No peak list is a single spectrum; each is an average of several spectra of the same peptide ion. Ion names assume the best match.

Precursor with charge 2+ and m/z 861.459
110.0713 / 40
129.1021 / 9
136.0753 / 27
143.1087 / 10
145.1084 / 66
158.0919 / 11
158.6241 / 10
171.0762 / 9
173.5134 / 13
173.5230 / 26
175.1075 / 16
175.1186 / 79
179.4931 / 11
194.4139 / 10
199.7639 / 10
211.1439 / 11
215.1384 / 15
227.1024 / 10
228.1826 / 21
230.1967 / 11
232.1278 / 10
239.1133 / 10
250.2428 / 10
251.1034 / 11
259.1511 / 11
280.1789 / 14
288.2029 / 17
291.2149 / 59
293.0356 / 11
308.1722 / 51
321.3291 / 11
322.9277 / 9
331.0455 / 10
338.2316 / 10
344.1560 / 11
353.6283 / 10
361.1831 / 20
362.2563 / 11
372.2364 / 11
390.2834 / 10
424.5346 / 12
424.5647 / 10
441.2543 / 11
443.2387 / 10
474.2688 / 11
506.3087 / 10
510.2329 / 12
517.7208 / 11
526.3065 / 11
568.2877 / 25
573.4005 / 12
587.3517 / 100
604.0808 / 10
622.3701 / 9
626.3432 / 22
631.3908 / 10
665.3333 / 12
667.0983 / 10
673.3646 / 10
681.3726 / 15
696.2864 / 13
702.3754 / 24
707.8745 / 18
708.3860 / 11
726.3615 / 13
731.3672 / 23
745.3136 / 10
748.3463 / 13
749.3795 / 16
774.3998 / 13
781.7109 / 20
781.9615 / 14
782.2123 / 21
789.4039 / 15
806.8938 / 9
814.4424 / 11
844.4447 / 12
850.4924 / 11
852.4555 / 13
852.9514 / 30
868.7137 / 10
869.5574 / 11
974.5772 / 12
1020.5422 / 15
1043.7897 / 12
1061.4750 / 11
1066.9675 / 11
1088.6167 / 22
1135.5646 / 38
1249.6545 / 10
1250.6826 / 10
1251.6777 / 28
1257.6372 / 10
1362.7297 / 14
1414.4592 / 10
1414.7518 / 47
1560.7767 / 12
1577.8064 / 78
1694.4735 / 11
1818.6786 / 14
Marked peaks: immonium Y = 136.0753; tag ion = 145.1084; y1-17 = 158.0919; y1 = 175.1186; a1 = 280.1789; b1 = 308.1722; y3-17 = 344.1560; y3 = 361.1831; a2 = 443.2387; y4 = 474.2688; b6^2 = 568.2877; y5 = 587.3517; y9^2 = 626.3432; internal-YNK[iTRAQ4plex]D = 665.3333; b8^2 = 681.3726; y6 = 702.3754; y10^2 = 707.8745; y10^2 isotope = 708.3860; b4 = 748.3463; b10^2 = 774.3998; parent-18^2 = 852.4555; parent-17^2 = 852.9514; y7 = 974.5772; b5 = 1020.5422; y8 = 1088.6167; b6 = 1135.5646; y9 = 1251.6777; y10 = 1414.7518
Peptide call: [iTRAQ4plex]-YYYNK[iTRAQ4plex]DLLGER
Assignment confidence: very strong, 99%
Modified residues: an iTRAQ 4-plex tag on the N-terminus and an iTRAQ 4-plex tag on K5
Calculated monoisotopic mass: 1720.9028 Da
Bond coverage: 9 of 10

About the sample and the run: Source species: Plasmodium falciparum. Frag. method: HCD.